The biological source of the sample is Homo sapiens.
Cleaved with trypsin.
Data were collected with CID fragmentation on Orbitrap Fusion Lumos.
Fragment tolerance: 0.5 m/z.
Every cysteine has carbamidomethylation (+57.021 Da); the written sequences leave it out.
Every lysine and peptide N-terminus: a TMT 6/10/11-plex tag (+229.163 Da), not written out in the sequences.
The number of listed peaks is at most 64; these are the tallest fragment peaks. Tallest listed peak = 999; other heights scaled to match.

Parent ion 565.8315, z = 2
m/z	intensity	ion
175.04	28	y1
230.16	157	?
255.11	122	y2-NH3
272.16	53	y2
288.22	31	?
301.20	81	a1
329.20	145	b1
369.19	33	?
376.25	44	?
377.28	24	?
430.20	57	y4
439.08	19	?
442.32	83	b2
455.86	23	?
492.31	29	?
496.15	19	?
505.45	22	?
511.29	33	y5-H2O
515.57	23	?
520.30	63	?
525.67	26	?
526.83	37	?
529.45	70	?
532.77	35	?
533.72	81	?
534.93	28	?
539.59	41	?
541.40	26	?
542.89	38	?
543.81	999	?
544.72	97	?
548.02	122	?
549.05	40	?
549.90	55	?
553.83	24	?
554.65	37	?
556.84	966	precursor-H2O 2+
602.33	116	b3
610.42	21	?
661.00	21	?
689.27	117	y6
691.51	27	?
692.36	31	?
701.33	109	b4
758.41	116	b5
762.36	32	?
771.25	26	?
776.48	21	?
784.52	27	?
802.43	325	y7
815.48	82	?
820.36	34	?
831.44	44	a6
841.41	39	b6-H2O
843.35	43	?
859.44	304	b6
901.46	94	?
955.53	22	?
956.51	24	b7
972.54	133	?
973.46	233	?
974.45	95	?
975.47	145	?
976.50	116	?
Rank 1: VLCVGTPR [99%]
PTMs: only the fixed ones; Formula: C46[13C]4H88N13[15N]O13S; Calculated monoisotopic mass: 1129.6481 Da; Error: +0.3 ppm; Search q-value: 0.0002; Source protein: rRNA N(6)-adenosine-methyltransferase ZCCHC4 (ZCCHC4, Q9H5U6); Protein positions: 195-202; Species: Homo sapiens; Order taken from the database: none